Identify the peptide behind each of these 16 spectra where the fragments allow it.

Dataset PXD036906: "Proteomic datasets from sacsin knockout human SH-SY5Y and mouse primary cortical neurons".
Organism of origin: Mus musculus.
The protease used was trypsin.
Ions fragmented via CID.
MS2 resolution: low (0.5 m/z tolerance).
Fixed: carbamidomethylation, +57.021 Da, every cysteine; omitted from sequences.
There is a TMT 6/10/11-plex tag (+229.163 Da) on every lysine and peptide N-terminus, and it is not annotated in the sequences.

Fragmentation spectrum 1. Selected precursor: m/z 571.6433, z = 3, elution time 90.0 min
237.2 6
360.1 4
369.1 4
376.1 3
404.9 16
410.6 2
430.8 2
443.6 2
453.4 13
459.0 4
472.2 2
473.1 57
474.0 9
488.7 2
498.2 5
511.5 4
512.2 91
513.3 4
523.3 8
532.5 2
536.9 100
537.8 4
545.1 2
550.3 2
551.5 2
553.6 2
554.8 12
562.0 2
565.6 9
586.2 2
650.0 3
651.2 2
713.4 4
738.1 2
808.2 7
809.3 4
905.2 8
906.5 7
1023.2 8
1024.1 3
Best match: SYVSAAPSAFQSLR (fairly high)
Mods: only the fixed ones; Precursor error: -0.9 ppm; Matched intensity: 14%; Taxon: Mus musculus; Residues whose order the peaks leave open: S1-A5, A6-S12, L13-R14
Fragment annotation:
- 404.9: y(7)^2 or b(6)^2
- 453.4: y(8)^2 or b(7)^2
- 488.7: y(9)^2
- 523.3: b(9)-H2O^2
- 565.6: parent-H2O^3
- 713.4: b(12)^2
- 905.2: y(8) or b(7)

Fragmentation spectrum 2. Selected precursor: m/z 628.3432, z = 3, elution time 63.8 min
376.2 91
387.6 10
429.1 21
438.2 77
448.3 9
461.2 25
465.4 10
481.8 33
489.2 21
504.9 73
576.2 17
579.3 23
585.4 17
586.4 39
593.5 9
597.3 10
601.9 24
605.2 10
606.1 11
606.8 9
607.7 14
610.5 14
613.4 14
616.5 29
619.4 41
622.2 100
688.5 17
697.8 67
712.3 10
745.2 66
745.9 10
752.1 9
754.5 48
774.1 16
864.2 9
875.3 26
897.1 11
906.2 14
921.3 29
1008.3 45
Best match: ESTNIFSPSDSLK (high)
Mods: only the fixed ones; Precursor error: -0.6 ppm; Matched intensity: 65%; Taxon: Mus musculus; Residues whose order the peaks leave open: E1-I5, P8-D10
Fragment annotation:
- 376.2: y(1)
- 438.2: y(6)^2
- 461.2: b(6)^2
- 481.8: y(7)^2
- 489.2: y(2)
- 504.9: b(7)^2
- 576.2: y(3)
- 622.2: parent-H2O^3
- 697.8: b(11)^2
- 745.2: b(12)-H2O^2
- 754.5: b(12)^2
- 774.1: b(5)
- 875.3: y(6)
- 921.3: b(6)
- 1008.3: b(7)

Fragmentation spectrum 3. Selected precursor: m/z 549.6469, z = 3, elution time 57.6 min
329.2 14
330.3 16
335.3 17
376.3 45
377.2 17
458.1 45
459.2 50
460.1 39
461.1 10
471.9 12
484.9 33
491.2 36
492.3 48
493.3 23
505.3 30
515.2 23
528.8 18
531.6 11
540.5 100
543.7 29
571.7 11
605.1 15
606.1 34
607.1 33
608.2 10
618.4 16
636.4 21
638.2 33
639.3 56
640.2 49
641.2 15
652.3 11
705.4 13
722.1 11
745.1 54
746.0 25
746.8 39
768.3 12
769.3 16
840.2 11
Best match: RPGEWSSLEK (high)
Mods: only the fixed ones; Precursor error: -0.3 ppm; Matched intensity: 30%; Taxon: Mus musculus; Residues whose order the peaks leave open: R1-G3, W5-S6
Fragment annotation:
- 335.3: b(4)^2
- 376.3: y(1)
- 471.9: b(6)^2
- 505.3: y(2)
- 515.2: b(7)^2
- 540.5: b(3)
- 543.7: parent-H2O^3
- 571.7: b(8)^2
- 618.4: y(3)
- 636.4: b(9)^2
- 652.3: b(4)-NH3
- 705.4: y(4)

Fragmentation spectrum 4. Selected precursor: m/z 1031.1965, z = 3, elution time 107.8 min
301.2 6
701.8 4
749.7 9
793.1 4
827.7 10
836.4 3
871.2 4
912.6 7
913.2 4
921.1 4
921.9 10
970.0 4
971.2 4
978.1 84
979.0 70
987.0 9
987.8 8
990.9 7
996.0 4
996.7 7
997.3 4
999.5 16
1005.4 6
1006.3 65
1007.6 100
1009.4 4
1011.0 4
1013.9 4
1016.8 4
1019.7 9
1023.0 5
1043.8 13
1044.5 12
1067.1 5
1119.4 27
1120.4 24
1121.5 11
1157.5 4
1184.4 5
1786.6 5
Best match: APGSPVSSLSADQASSSTLLPLNSGEFSR (low)
Fragment annotation:
- 301.2: b(1)
- 749.7: b(14)^2
- 793.1: b(15)^2
- 836.4: b(16)^2
- 912.6: b(8)
- 921.9: b(18)-H2O^2 or b(18)-NH3^2
- 978.1: b(19)-H2O^2
- 987.0: b(19)^2
- 990.9: y(19)^2
- 1006.3: y(9)
- 1007.6: b(9)-H2O
- 1043.8: b(20)^2
- 1119.4: y(10)
- 1120.4: y(10) iso1

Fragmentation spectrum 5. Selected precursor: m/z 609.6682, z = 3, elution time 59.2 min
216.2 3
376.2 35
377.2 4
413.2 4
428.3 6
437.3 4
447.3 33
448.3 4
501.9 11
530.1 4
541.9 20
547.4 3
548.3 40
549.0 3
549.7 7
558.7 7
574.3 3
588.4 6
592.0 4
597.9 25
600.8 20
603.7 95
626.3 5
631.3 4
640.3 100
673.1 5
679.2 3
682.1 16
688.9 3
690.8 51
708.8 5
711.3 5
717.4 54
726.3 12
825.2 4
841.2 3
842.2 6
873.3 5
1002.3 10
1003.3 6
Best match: DVTQSLENYTAK (high)
Mods: only the fixed ones; Precursor error: +0.0 ppm; Matched intensity: 82%; Taxon: Mus musculus; Residues whose order the peaks leave open: D1-Q4, S5-L6
Fragment annotation:
- 376.2: y(1)
- 377.2: y(1) iso1
- 413.2: y(5)^2
- 428.3: b(6)-H2O^2
- 437.3: b(6)^2
- 447.3: y(2)
- 448.3: y(2) iso1
- 501.9: b(7)^2
- 530.1: y(3)-H2O
- 548.3: y(3)
- 549.7: b(8)-H2O^2
- 558.7: b(8)^2
- 603.7: parent-H2O^3
- 631.3: b(9)-H2O^2
- 640.3: b(9)^2
- 673.1: b(4)
- 682.1: b(10)-H2O^2 or b(10)-NH3^2
- 690.8: b(10)^2
- 711.3: y(4)
- 717.4: b(11)-H2O^2
- 726.3: b(11)^2
- 825.2: y(5)
- 873.3: b(6)
- 1002.3: b(7)
- 1003.3: b(7) iso1

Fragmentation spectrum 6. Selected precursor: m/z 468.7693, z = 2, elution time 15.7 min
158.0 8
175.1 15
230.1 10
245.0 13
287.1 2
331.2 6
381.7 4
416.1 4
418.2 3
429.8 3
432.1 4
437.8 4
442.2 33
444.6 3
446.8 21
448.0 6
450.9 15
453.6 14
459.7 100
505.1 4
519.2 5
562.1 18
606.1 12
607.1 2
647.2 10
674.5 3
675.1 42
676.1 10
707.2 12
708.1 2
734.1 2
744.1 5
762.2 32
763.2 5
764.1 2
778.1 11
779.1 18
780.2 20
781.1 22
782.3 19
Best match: TSSGISR (medium); alternatively TSSGSIR (very low)
The evidence is split between these peptides.
Fragment annotation (first sequence):
- 158.0: y(1)-NH3
- 175.1: y(1)
- 245.0: y(2)-NH3
- 331.2: b(1)
- 418.2: b(2)
- 432.1: y(4)
- 459.7: parent-H2O^2
- 505.1: b(3)
- 519.2: y(5)
- 562.1: b(4)
- 606.1: y(6)
- 607.1: y(6) iso1
- 647.2: a(5)
- 675.1: b(5)
- 676.1: b(5) iso1
- 762.2: b(6)
- 763.2: b(6) iso1

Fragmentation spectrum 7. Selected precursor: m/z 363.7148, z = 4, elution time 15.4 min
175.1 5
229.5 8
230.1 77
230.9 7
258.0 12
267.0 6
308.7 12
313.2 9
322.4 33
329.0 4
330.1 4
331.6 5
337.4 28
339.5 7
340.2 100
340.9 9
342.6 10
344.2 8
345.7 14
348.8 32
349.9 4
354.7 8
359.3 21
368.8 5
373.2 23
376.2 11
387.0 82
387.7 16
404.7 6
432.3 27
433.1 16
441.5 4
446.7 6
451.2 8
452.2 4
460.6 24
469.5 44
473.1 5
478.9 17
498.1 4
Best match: EREEFRK (high)
Mods: only the fixed ones; Precursor error: +0.2 ppm; Matched intensity: 33%; Residues whose order the peaks leave open: E1-R2, F5-R6
Fragment annotation:
- 340.2: y(3)^2
- 376.2: y(1)
- 387.0: b(4)^2
- 469.5: y(5)^2

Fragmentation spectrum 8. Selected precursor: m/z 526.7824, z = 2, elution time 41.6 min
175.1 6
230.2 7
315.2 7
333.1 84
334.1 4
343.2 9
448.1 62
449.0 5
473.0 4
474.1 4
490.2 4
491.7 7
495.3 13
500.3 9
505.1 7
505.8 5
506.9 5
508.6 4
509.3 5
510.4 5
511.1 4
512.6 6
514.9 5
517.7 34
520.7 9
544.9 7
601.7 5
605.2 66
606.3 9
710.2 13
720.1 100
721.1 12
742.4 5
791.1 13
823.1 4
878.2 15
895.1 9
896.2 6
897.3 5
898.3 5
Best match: LFDDASR (high)
Mods: only the fixed ones; Precursor error: +0.1 ppm; Matched intensity: 74%; Taxon: Mus musculus; Residues whose order the peaks leave open: none
Fragment annotation:
- 175.1: y(1)
- 333.1: y(3)
- 343.2: b(1)
- 448.1: y(4)
- 449.0: y(4) iso1
- 490.2: b(2)
- 517.7: parent-H2O^2
- 605.2: b(3)
- 606.3: b(3) iso1
- 710.2: y(6)
- 720.1: b(4)
- 721.1: b(4) iso1
- 791.1: b(5)
- 878.2: b(6)

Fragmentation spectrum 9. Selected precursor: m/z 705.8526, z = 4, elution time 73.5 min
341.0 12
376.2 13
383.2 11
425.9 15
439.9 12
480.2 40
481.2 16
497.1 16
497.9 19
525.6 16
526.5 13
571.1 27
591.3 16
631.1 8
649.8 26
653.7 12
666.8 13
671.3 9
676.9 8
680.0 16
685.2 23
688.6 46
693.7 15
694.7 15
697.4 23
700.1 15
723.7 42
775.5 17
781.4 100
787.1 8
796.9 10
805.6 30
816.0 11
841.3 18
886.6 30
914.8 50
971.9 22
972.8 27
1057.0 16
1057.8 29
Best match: LHPMGIDGPIDSFAPFHNVNCPR (high)
Mods: only the fixed ones; Precursor error: -0.9 ppm; Matched intensity: 38%; Taxon: Mus musculus; Residues whose order the peaks leave open: L1-H2, P3-M4, P9-I10, S12-F13, P15-R23
Fragment annotation:
- 383.2: b(5)^2
- 439.9: b(6)^2
- 480.2: b(2)
- 481.2: b(2) iso1
- 591.3: y(15)^3
- 631.1: b(10)^2
- 688.6: b(11)^2
- 723.7: y(12)^2
- 805.6: b(13)^2
- 841.3: b(14)^2
- 914.8: y(16)^2
- 971.9: y(17)^2
- 1057.0: y(19)^2

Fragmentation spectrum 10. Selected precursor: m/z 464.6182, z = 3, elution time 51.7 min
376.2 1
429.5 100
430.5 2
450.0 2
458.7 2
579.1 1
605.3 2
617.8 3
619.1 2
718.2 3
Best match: DRAPFTVK (low)
Fragment annotation:
- 458.7: parent-H2O^3

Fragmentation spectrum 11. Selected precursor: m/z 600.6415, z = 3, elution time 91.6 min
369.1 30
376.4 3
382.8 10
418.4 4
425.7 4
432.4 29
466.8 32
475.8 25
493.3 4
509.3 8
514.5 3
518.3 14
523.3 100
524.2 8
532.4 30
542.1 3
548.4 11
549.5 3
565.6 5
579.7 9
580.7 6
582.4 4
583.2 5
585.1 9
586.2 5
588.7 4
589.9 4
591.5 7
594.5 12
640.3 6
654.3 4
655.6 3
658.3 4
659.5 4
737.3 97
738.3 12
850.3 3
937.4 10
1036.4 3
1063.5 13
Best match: FHSYVSLPFGCTR (high)
Mods: only the fixed ones; Precursor error: -0.1 ppm; Matched intensity: 76%; Taxon: Mus musculus; Residues whose order the peaks leave open: F1-Y4, G10-R13
Fragment annotation:
- 369.1: y(6)^2
- 382.8: b(4)^2
- 425.7: y(7)^2
- 432.4: b(5)^2
- 466.8: b(6)-H2O^2
- 475.8: b(6)^2
- 493.3: y(4)
- 523.3: b(7)-H2O^2
- 532.4: b(7)^2
- 583.2: b(3)-H2O
- 640.3: y(5)
- 654.3: b(9)^2
- 737.3: y(6)
- 738.3: y(6) iso1
- 850.3: y(7)
- 937.4: y(8)
- 1036.4: y(9)
- 1063.5: b(7)

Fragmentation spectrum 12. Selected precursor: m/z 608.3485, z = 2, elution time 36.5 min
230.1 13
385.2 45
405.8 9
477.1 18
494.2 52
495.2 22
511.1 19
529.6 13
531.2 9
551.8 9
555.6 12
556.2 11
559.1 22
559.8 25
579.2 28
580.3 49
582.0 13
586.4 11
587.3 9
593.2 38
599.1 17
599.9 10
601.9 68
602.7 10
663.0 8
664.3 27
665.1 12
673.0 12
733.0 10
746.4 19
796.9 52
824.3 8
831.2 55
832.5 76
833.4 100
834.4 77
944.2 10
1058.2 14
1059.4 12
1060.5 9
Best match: ALTNSDLPR (fairly high)
Mods: only the fixed ones; Precursor error: +0.2 ppm; Matched intensity: 10%; Taxon: Mus musculus; Residues whose order the peaks leave open: A1-D6, L7-R9
Fragment annotation:
- 385.2: y(3)
- 831.2: b(6)

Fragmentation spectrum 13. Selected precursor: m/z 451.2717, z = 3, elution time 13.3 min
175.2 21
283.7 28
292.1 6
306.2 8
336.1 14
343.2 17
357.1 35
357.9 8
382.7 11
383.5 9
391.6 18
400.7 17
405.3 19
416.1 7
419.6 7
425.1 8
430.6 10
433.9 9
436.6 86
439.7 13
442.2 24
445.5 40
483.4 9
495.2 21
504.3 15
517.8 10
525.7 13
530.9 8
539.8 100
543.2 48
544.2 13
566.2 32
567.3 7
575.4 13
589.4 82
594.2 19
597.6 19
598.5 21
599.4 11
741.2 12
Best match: RPQPTPTAVR (high)
Mods: only the fixed ones; Precursor error: -0.1 ppm; Matched intensity: 48%; Taxon: Mus musculus; Residues whose order the peaks leave open: R1-Q3, P4-T5, P6-T7
Fragment annotation:
- 175.2: y(1)
- 306.2: b(3)^2
- 405.3: b(5)^2
- 445.5: parent-H2O^3
- 483.4: b(2) or y(9)^2
- 495.2: b(7)-H2O^2
- 504.3: b(7)^2
- 530.9: b(8)-H2O^2
- 539.8: b(8)^2
- 543.2: y(5)
- 544.2: y(5) iso1
- 589.4: b(9)^2
- 594.2: b(3)-NH3
- 741.2: y(7)

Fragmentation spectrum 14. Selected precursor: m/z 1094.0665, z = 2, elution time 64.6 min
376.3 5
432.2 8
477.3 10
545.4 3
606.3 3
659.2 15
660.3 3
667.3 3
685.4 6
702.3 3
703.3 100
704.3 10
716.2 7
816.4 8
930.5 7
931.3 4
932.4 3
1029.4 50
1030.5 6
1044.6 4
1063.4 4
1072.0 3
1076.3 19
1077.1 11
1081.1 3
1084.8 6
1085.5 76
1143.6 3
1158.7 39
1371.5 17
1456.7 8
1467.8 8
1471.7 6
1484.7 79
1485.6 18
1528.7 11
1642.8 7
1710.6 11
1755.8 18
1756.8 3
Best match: SDLNGPTDNNNIPETK (high)
Mods: only the fixed ones; Precursor error: -1.7 ppm; Matched intensity: 91%; Taxon: Mus musculus; Residues whose order the peaks leave open: S1-D2, P6-D8
Fragment annotation:
- 376.3: y(1)
- 432.2: b(2)
- 477.3: y(2)
- 545.4: b(3)
- 606.3: y(3)
- 659.2: b(4)
- 660.3: b(4) iso1
- 685.4: y(4)-H2O
- 703.3: y(4)
- 704.3: y(4) iso1
- 716.2: b(5)
- 816.4: y(5)
- 930.5: y(6)
- 931.3: y(6) iso1
- 1029.4: b(8)
- 1030.5: b(8) iso1
- 1044.6: y(7)
- 1085.5: parent-H2O^2
- 1143.6: b(9)
- 1158.7: y(8)
- 1371.5: b(11)
- 1456.7: a(12)
- 1467.8: b(12)-NH3
- 1471.7: y(11)
- 1484.7: b(12)
- 1485.6: b(12) iso1
- 1528.7: y(12)
- 1642.8: y(13)
- 1710.6: b(14)
- 1755.8: y(14)
- 1756.8: y(14) iso1

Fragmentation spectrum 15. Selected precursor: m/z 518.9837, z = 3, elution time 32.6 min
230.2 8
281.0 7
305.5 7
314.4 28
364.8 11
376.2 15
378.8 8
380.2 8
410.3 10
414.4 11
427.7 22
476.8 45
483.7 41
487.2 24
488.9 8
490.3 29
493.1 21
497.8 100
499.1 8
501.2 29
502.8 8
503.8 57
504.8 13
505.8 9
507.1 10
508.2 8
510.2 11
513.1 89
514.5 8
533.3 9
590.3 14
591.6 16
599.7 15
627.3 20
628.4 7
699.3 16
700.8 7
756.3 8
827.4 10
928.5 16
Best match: LATLQATHNK (high)
Mods: only the fixed ones; Precursor error: -0.2 ppm; Matched intensity: 34%; Taxon: Mus musculus; Residues whose order the peaks leave open: L1-L4
Fragment annotation:
- 364.8: y(4)^2
- 376.2: y(1)
- 378.8: b(5)^2
- 414.4: b(6)^2 or b(2)
- 487.2: a(3)
- 490.3: y(2)
- 513.1: parent-H2O^3
- 533.3: b(8)^2
- 590.3: b(9)^2
- 627.3: y(3)
- 628.4: b(4)
- 756.3: b(5)
- 827.4: b(6)
- 928.5: b(7)

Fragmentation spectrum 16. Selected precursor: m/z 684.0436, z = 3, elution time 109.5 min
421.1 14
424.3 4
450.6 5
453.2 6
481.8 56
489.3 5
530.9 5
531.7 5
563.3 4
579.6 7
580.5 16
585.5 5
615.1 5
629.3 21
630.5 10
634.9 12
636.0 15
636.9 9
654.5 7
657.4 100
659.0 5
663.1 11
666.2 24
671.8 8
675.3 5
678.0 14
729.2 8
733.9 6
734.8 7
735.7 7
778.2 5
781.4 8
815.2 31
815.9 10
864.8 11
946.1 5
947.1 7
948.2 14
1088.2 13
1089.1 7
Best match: KLFDYFNQDVFR (high)
Mods: only the fixed ones; Precursor error: +0.0 ppm; Matched intensity: 26%; Taxon: Mus musculus; Residues whose order the peaks leave open: K1-F3, F6-D9, F11-R12
Fragment annotation:
- 421.1: y(3)
- 424.3: b(3)^2
- 481.8: b(4)^2
- 563.3: b(5)^2
- 678.0: parent-H2O^3
- 815.2: b(9)^2
- 864.8: b(10)^2